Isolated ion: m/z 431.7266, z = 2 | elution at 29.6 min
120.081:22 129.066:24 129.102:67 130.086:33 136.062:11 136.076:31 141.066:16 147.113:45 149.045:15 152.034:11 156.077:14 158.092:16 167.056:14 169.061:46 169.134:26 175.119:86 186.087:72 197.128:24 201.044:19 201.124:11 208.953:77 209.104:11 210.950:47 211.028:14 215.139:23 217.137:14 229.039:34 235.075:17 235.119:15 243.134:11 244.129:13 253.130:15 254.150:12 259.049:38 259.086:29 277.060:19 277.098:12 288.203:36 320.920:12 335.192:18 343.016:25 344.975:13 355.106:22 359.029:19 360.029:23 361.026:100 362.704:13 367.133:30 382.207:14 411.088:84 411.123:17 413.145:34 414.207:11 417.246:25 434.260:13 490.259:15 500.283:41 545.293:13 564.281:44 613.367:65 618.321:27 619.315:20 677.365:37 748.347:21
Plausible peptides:
1. GQIM[+15.9949]EIR	99%
Molecular formula: C35H63N11O12S
Monoisotopic mass: 861.4378 Da
Precursor error: +0.9 ppm
Residues whose order the peaks leave open: G1-Q2
Peak annotations:
a2 158.09
b2-NH3 169.06
y1 175.12
b2 186.09
y2 288.20
b4-CH4SO 382.21
y3 417.25
y4-CH4SO 500.28
y4 564.28
y5-CH4SO 613.37
y5 677.37

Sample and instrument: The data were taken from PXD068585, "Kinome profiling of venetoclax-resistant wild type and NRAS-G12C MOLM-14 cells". Sample: Homo sapiens. Experimental condition: strain: MOLM-14; material: cells; genotype: NRAS G12C; extract: multiplexed kinase inhibitor bead enrichment. The digestion used trypsin. Instrument: Q Exactive HF; fragmentation: HCD.